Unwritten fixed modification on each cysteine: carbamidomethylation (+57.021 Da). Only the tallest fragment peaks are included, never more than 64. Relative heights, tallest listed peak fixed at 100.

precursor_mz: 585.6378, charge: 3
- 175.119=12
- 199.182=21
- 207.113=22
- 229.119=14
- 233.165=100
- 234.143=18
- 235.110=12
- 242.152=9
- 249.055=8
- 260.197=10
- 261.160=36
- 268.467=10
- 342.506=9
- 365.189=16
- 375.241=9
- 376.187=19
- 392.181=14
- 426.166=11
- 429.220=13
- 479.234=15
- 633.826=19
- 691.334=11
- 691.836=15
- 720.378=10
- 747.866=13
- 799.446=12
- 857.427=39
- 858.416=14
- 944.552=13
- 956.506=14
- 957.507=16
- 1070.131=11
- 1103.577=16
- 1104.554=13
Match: IFIDYFVHQINMSK - 0.99
Mods: none
Calculated monoisotopic mass: 1753.8862 Da
Precursor error: +3.1 ppm
Fragment matches: 234.143 [y2]; 365.189 [y3]; 479.234 [y4]; 720.378 [y6]; 857.427 [y7]; 429.220 [y7(2+)]; 956.506 [y8]; 1103.577 [y9]; 633.826 [y10(2+)]; 691.334 [y11(2+)]; 747.866 [y12(2+)]; 261.160 [b2]; 233.165 [a2]; 229.119 [internal-ID]; 242.152 [internal-QI]; 376.187 [internal-FID]; 392.181 [internal-IDY]; 426.166 [internal-DYF]; 691.836 [y11(2+) M+1]; 957.507 [y8 M+1]

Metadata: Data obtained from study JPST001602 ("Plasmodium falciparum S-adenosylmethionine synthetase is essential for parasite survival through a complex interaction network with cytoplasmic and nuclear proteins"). Conditions of this sample: organism: Plasmodium falciparum; strain: NF54; extract: streptavidin pull-down of biotinylated proteins; method: nanoLC-MS/MS Orbitrap Exploris 480 DDA positive mode. Digestion enzyme: trypsin. Peptides were fragmented with HCD.